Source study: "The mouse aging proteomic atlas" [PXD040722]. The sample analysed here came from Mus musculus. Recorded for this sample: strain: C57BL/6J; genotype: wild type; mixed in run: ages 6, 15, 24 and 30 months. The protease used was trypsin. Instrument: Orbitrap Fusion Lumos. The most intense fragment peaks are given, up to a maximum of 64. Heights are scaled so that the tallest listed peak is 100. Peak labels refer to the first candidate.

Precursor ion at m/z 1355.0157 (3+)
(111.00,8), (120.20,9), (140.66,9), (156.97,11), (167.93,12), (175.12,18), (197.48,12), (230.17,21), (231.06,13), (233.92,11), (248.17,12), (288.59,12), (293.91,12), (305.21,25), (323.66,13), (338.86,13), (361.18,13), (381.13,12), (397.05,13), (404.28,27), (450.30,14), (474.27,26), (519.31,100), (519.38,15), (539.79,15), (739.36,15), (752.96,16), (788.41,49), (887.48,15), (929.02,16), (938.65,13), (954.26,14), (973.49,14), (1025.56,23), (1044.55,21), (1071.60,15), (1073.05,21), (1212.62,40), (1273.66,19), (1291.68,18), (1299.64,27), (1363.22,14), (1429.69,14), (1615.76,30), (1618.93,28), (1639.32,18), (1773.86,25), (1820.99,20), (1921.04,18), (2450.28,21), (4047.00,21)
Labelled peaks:
175.12 y1 +R
361.18 y3 +GE
474.27 y4 +L
973.49 y8
1212.62 y11 +PAA
1299.64 y12 +S
404.28 b1 +[TMTpro]-V
519.31 b2 +D
788.41 b5 +GPD
887.48 b6 +V
1071.60 b8 +AL
1618.93 b10 +K[TMTpro]D
1820.99 b12 +SD
305.21 tag ion
Best hit: [TMTpro]-VDGPDVALK[TMTpro]DSDQVAQSDGEESPAAEEQLLGER [very likely]
Modifications: a TMTpro tag on the N-terminus and a TMTpro tag on K9
Calculated monoisotopic mass: 4062.0162 Da
Precursor mass error: +2.2 ppm
Share of listed intensity explained: 42%
Protein: Protein transport protein Sec31A (Sec31a, Q3UPL0)
Location: 510-542
Neutral mass: 4062.025 Da